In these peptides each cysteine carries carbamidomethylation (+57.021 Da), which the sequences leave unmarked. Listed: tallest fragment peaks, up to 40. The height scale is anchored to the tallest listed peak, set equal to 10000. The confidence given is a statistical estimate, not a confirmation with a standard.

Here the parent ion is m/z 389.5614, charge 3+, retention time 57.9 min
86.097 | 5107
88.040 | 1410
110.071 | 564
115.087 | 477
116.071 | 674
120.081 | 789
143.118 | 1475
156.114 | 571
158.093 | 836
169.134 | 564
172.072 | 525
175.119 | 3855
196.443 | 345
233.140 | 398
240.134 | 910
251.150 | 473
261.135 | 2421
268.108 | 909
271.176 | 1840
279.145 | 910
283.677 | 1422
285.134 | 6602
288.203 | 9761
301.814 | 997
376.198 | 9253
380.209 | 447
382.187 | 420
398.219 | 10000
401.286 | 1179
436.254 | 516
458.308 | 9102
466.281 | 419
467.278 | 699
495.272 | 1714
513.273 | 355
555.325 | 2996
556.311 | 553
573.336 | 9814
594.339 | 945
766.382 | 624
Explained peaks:
ion	m/z
immonium L/I	86.097
immonium D	88.040
immonium H	110.071
immonium F	120.081
y(1)-NH3	158.093
y(1)	175.119
int HI	251.150
y(2)-NH3	271.176
b(2)	285.134
y(2)	288.203
b(3)-H2O	380.209
b(3)	398.219
y(3)	401.286
y(4)	458.308
a(4)	467.278
b(4)	495.272
y(5)-H2O	555.325
y(5)-NH3	556.311
y(5)	573.336
b(5)	594.339
b(7)	766.382
Candidate: FHIPVDGILR
How sure: very strong
Modified residues: none; Chemical formula: C55H87N15O13; Calculated mass: 1165.6608 Da; Cleavages seen: 8 of 9; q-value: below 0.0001; Protein: Phosphatidylserine decarboxylase proenzyme 2 (PSD2, A0A8S9A5E1); Protein positions: 881-890; Species: Sordaria macrospora; Residues whose order the peaks leave open: F1-H2

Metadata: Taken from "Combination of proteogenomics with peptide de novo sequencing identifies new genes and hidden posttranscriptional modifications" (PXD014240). Species sampled: Sordaria macrospora. The sample: strain: R19027 (wild type); genotype: wild type; genome: PRJNA391581; material: mycelium; time: 7 days; medium: BMM liquid medium; method: trypsin digestion, pH 8. The protease here was trypsin.